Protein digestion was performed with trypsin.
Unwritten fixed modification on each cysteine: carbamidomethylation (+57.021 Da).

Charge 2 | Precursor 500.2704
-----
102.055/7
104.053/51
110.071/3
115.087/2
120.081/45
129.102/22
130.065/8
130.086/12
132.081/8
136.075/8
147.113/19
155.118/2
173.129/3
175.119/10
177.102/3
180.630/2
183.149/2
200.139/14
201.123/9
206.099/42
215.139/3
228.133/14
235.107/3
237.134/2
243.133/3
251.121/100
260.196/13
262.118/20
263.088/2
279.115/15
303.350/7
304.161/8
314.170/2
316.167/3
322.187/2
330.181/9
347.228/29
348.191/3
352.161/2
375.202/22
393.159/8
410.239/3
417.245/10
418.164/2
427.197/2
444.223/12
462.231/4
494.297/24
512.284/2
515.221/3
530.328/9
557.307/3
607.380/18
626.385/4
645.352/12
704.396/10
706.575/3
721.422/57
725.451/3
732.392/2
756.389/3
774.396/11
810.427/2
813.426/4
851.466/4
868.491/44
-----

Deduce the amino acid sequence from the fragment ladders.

Neutral precursor mass: 998.526 Da, from m/z 500.2704 at charge 2+.

y-ion ladder, read starting at the C-terminus, from H2O plus a proton (19.018):
y1 147.113: +128.095 = K
y2 260.196: +113.083 = L/I
y3 347.228: +87.032 = S
y4 494.297: +147.069 = F
y5 607.380: +113.083 = L/I
y6 721.422: +114.042 = N
y7 868.491: +147.069 = F
Subtracting the last y ion from MH+: 131.04 = M

b ions read from the N-terminal end; the starting point is a proton (1.007):
b2 279.115: +278.108 = maybe D + Y, or F + M; order not shown
b3 393.159: +114.044 = N

matched_peptide = MFNLFSLK; calculated_mass = 998.526 Da. Telling L from I takes more than these masses.

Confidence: near certain, 99%
Interpreted peaks: 104.05 is M immonium; 120.08 is F immonium; 129.10 is y1-H2O; 130.09 is y1-NH3; 147.11 is y1; 173.13 is internal SL-CO; 200.14 is internal NL-CO; 201.12 is internal SL; 228.13 is internal NL; 235.11 is internal FS; 251.12 is a2; 260.20 is y2; 262.12 is internal FN; 279.12 is b2; 330.18 is internal LFS-H2O; 347.23 is y3; 348.19 is internal LFS; 375.20 is internal FNL; 393.16 is b3; 462.23 is internal NLFS; 494.30 is y4; 607.38 is y5; 704.40 is y6-NH3; 721.42 is y6; 851.47 is y7-NH3; 868.49 is y7